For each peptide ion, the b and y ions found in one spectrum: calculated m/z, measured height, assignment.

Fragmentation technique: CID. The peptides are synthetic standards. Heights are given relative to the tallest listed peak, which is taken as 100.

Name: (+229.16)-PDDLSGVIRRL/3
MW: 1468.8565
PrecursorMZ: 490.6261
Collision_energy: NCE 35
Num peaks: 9
400.7587 63 y7²⁺
442.2499 22 b2
457.3007 100 y8²⁺
514.8142 30 y9²⁺
557.2769 93 b3
591.8376 15 b9²⁺
656.4566 15 y5
670.3609 15 b4
814.4144 7 b6